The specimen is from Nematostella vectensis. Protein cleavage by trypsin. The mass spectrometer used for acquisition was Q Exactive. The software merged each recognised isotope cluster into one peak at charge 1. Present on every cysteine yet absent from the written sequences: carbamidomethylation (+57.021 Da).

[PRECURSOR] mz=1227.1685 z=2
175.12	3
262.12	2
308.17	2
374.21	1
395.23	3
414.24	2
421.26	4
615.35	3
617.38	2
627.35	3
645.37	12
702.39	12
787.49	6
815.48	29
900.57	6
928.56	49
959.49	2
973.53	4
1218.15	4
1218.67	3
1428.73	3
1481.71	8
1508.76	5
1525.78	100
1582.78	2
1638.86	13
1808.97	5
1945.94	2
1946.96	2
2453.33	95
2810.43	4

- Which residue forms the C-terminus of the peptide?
  Arginine, written R.

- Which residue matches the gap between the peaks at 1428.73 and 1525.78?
  A residue mass of 97.05, that of proline (P), matches the observed gap of 97.05.

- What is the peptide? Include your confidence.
  [Gln->pyro-Glu]-QILGIHGLLPPCVISQEIQAQR (99%)

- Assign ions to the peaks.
  1525.78 (y13); 2453.33 (precursor); 928.56 (b9); 815.48 (b8); 1638.86 (y14); 645.37 (b6); 702.39 (b7); 787.49 (a8); 900.57 (a9); 1808.97 (y16); 1508.76 (y13-17); 973.53 (y17^2); 421.26 (internal-LGIH); 1428.73 (y12); 395.23 (b4); 1218.67 (precursor-17^2); 615.35 (y5); 175.12 (y1); 959.49 (y8); 617.38 (a6); 308.17 (internal-GIH); 374.21 (y3)

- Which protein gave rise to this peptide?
  Malic enzyme (NEMVEDRAFT_v1g173675, A7SRZ0), residues 36 to 57 (not unique: other genes encoding it, 1).